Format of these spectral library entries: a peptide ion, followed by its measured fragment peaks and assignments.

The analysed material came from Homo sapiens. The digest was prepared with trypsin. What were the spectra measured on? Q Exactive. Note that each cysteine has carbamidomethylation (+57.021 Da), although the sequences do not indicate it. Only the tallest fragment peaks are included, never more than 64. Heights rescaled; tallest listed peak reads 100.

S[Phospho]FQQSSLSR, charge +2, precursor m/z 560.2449
345.164 = 49, 394.205 = 12 (y7-H2O^2+), 462.276 = 6 (y4)
511.774 = 25, 549.303 = 27 (y5), 605.306 = 6
618.316 = 8, 635.505 = 20, 660.337 = 18 (y6-NH3)
677.357 = 100 (y6), 788.395 = 9 (y7-NH3), 805.421 = 14 (y7)
818.373 = 8
Estimated confidence: 0.99

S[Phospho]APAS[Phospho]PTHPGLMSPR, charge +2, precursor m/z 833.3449
447.733 = 6 (y8^2+), 500.285 = 7, 546.785 = 8 (y10^2+)
549.271 = 5, 569.254 = 2, 573.278 = 2
581.294 = 29 (y11-H3PO4^2+), 590.299 = 2, 616.819 = 4 (y12-H3PO4^2+)
620.371 = 6, 621.803 = 2, 630.800 = 2
647.862 = 26, 660.343 = 3 (y6), 665.340 = 36 (y13-H3PO4^2+)
674.343 = 5, 685.337 = 4, 691.852 = 3
696.847 = 15, 700.861 = 8 (y14-H3PO4^2+), 705.336 = 7 (y13-H2O^2+)
714.335 = 18 (y13^2+), 718.350 = 13, 726.365 = 13
735.367 = 100, 739.395 = 5 (y7-H2O), 744.375 = 11
757.403 = 60 (y7), 767.290 = 1, 775.354 = 7
784.354 = 35 (precursor-H3PO4^2+), 793.306 = 2, 805.458 = 2
811.318 = 4 (b8-H3PO4), 894.460 = 11 (y8), 903.428 = 5
995.522 = 7 (y9), 999.558 = 19, 1074.544 = 4 (y10-H2O)
1092.562 = 30 (y10), 1097.531 = 12, 1161.580 = 10 (y11-H3PO4)
1197.622 = 8, 1232.618 = 20 (y12-H3PO4), 1295.642 = 5
Estimated confidence: 0.99